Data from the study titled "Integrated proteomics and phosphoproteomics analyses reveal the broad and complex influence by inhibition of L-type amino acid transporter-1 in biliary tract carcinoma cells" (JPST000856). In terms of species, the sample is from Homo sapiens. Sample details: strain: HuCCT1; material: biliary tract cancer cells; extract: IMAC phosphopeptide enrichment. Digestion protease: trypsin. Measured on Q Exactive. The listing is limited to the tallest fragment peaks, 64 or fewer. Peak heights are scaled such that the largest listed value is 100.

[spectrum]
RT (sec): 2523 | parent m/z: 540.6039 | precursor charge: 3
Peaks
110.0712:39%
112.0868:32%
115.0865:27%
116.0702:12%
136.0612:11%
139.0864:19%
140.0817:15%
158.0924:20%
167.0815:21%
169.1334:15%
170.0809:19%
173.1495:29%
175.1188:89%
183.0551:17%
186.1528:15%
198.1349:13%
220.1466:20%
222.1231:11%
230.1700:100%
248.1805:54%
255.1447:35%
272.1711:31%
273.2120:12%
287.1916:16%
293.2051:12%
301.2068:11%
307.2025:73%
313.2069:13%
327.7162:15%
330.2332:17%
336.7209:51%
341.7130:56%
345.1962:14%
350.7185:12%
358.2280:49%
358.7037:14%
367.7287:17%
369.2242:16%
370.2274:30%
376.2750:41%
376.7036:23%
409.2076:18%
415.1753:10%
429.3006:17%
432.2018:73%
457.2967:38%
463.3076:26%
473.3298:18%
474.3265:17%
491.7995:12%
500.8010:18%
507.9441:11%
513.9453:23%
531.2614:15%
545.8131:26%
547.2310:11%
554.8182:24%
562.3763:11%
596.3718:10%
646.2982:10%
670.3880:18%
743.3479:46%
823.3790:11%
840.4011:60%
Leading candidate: (tmt)-GAVRS(ph)PPVDC(cam)PR
Est. probability: 0.99
Modifications: a TMT 6/10/11-plex tag on the N-terminus, phosphorylation on S5 and carbamidomethylation on C10
Calculated monoisotopic mass: 1618.7854 Da
Error: +2.8 ppm
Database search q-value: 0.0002
Protein match: F-actin-uncapping protein LRRC16A (CARMIL1, Q5VZK9)
Neutral mass: 1618.790 Da
Stretches of unproven order: none
Fragment annotation: 175.12 = y1 +R | 272.17 = y2 +P | 432.20 = y3 +C(cam) | 547.23 = y4 +D | 646.30 = y5 +V | 743.35 = y6 +P | 840.40 = y7 +P | 287.19 = b1 +(tmt)-G | 358.23 = b2 +A | 457.30 = b3 +V | 307.20 = b4^2 +R | 158.09 = y1-17 | 255.14 = y2-17 | 415.18 = y3-17 | 823.38 = y7-17 | 596.37 = b4-17 | 341.71 = b5-98^2 | 545.81 = b9-98^2 | 330.23 = a2 | 429.30 = a3 | 507.94 = prec-98^3 | 409.21 = internal PPVD | 112.09 = Imm-R-17 | 230.17 = whole tag